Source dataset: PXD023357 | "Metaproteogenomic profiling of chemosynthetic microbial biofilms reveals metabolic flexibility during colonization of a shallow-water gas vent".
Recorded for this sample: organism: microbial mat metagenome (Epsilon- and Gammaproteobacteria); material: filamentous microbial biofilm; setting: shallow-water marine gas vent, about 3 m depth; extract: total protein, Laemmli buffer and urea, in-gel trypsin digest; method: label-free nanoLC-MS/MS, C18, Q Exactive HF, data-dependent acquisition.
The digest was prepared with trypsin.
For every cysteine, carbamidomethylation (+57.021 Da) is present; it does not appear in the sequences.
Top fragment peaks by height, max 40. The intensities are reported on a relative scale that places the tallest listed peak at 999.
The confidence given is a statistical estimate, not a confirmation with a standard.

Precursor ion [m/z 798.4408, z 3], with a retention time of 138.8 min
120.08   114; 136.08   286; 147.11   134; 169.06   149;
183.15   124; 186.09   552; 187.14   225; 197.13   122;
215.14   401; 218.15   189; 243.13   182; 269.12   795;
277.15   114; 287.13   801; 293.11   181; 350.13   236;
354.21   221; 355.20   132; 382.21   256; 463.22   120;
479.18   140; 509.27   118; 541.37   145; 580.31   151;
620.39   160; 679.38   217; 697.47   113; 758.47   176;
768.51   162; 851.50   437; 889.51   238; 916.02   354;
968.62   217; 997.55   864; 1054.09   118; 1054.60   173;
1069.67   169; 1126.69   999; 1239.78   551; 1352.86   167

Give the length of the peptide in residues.
Its length is 22 residues.

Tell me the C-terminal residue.
Lysine, written K.

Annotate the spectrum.
  136.08 imm Y
  147.11 y1
  169.06 b2-17
  186.09 b2
  187.14 int TI-28
  197.13 int TI-18
  215.14 int TI
  218.15 y2
  269.12 b3-18
  277.15 int IY
  287.13 b3
  293.11 int YE
  350.13 int YEG
  382.21 b4-18
  463.22 int IYEG
  479.18 int YEGE
  541.37 y5
  620.39 y12^2
  697.47 y6
  758.47 y14^2
  768.51 y7
  851.50 y16^2
  916.02 y17^2
  968.62 y9
  997.55 y18^2
  1054.09 y19^2
  1054.60 y19^2 isotope
  1069.67 y10
  1126.69 y11
  1239.78 y12
  1352.86 y13

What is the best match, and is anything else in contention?
1) ANTIYEGEYLLGTSIARPLIAK | 0.99

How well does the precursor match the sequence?
+0.2 ppm, based on a calculated m/z of 798.4407.

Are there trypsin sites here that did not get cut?
None.

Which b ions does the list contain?
b2 and b3.